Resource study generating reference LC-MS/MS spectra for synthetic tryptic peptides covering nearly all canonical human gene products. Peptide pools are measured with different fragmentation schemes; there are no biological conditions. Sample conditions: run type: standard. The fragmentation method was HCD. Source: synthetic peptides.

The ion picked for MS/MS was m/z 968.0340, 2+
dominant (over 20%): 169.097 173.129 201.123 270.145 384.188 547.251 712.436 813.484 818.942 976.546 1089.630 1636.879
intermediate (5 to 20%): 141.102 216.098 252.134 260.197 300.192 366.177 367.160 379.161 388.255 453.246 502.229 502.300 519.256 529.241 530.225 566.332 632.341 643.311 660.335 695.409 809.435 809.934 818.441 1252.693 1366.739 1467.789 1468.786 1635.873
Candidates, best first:
- SLVPATNYIYTPLNQLK - 99%
PTMs: none
Chemical formula: C90H143N21O26
Precursor error: +1.1 ppm
Intensity explained: 90%
Backbone bonds with an ion: 12 of 16
Neutral mass: 1934.053 Da
Residues the ladder does not order: S1-L2, P4-A5, P12-L13, L16-K17
Peaks accounted for: 260.197 y2, 388.255 y3, 502.300 y4, 712.436 y6, 813.484 y7, 976.546 y8, 1089.630 y9, 1252.693 y10, 1366.739 y11, 1467.789 y12, 1635.873 y14, 818.441 y14^2+, 201.123 b2, 300.192 b3, 695.409 y6-NH3, 809.435 y14-H2O^2+, 809.934 y14-NH3^2+, 173.129 a2, 141.102 internal-PA-CO, 169.097 internal-PA, 216.098 internal-TN, 252.134 internal-PAT-H2O, 270.145 internal-PAT, 379.161 internal-TNY, 384.188 internal-PATN, 453.246 internal-PLNQ, 547.251 internal-PATNY, 566.332 internal-PLNQL, 660.335 internal-PATNYI, 818.942 y14^2+ M+1, 1468.786 y12 M+1, 1636.879 y14 M+1